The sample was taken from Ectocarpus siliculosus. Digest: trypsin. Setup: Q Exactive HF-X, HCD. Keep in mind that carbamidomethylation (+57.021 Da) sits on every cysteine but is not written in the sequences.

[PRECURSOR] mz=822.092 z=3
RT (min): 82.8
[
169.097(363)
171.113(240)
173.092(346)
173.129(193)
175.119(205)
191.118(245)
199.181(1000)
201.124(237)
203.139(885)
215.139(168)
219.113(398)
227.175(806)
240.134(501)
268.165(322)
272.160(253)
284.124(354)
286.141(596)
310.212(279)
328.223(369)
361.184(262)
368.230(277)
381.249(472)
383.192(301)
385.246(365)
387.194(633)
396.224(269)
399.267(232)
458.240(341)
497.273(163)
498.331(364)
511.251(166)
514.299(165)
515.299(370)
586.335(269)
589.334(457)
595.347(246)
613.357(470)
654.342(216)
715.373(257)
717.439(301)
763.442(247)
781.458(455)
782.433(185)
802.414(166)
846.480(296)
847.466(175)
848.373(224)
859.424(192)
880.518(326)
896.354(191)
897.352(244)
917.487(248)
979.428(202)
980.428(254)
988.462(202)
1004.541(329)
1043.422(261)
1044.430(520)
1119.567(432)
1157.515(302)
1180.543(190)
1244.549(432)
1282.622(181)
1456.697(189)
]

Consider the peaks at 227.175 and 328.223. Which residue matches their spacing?
The spacing comes out at 101.048. That corresponds to threonine (T), residue mass 101.048.

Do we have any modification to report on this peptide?
No modification to report.

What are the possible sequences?
ILTAVDPAVQSSYDSAEKPAAFAL
How sure: 0.99

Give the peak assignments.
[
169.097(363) internal PA
171.113(240) internal AV
173.092(346) internal TA
173.129(193) unassigned
175.119(205) unassigned
191.118(245) internal AF-CO
199.181(1000) a2
201.124(237) unassigned
203.139(885) y2
215.139(168) internal LT
219.113(398) internal AF
227.175(806) b2
240.134(501) internal PAA
268.165(322) internal PAV
272.160(253) internal TAV
284.124(354) internal DPA
286.141(596) internal AVD
310.212(279) b3-H2O
328.223(369) b3
361.184(262) unassigned
368.230(277) internal KPAA
381.249(472) b4-H2O
383.192(301) internal AVDP
385.246(365) internal LTAV
387.194(633) unassigned
396.224(269) internal PAVQ
399.267(232) unassigned
458.240(341) internal PAAFA
497.273(163) unassigned
498.331(364) b5
511.251(166) unassigned
514.299(165) unassigned
515.299(370) unassigned
586.335(269) unassigned
589.334(457) y6
595.347(246) b6-H2O
613.357(470) b6
654.342(216) unassigned
715.373(257) unassigned
717.439(301) y7
763.442(247) b8-H2O
781.458(455) unassigned
782.433(185) unassigned
802.414(166) unassigned
846.480(296) y8
847.466(175) unassigned
848.373(224) unassigned
859.424(192) unassigned
880.518(326) b9
896.354(191) unassigned
897.352(244) unassigned
917.487(248) unassigned
979.428(202) unassigned
980.428(254) unassigned
988.462(202) unassigned
1004.541(329) y10
1043.422(261) unassigned
1044.430(520) unassigned
1119.567(432) y11
1157.515(302) unassigned
1180.543(190) unassigned
1244.549(432) unassigned
1282.622(181) y12
1456.697(189) y14
]

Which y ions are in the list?
y2, y6, y7, y8, y10, y11, y12 and y14.

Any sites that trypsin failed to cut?
None.

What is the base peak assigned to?
That peak, m/z 199.181, is a2: the first 2 residues (IL), charge 1+, minus CO.

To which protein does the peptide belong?
Epimerase/dehydrogenase (Esi_0125_0030, D7FJ06), residues 250 to 273.